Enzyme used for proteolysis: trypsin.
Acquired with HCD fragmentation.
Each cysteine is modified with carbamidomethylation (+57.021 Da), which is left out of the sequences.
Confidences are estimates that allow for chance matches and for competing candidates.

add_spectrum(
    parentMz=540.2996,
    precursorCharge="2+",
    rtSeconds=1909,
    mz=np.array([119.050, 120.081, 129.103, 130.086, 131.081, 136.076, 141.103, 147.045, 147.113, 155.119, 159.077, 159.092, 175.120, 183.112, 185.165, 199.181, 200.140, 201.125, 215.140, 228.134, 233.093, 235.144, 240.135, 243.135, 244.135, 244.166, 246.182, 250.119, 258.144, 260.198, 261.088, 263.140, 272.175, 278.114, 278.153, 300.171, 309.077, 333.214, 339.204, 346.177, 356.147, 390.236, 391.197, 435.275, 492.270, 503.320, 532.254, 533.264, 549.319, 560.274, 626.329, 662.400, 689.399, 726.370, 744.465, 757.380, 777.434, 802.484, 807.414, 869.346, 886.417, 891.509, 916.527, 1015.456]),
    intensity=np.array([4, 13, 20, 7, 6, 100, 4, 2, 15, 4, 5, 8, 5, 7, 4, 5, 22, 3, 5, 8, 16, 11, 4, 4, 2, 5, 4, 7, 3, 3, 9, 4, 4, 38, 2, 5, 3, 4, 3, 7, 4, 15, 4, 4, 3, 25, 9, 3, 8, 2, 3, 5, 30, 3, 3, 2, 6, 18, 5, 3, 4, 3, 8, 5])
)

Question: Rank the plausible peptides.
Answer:
1) YNIWLGSVK, 99%

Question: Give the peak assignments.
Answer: 129.103 [y1-H2O] | 130.086 [y1-NH3] | 136.076 [Y immonium] | 147.113 [y1] | 159.092 [W immonium] | 200.140 [int NI-CO] | 228.134 [int NI] | 240.135 [int LGS-H2O] | 246.182 [y2] | 250.119 [a2] | 258.144 [int LGS] | 261.088 [b2-NH3] | 272.175 [int IW-CO] | 278.114 [b2] | 300.171 [int IW] | 333.214 [y3] | 390.236 [y4] | 391.197 [b3] | 503.320 [y5] | 689.399 [y6] | 802.484 [y7] | 916.527 [y8]

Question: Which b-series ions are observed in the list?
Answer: b2 and b3.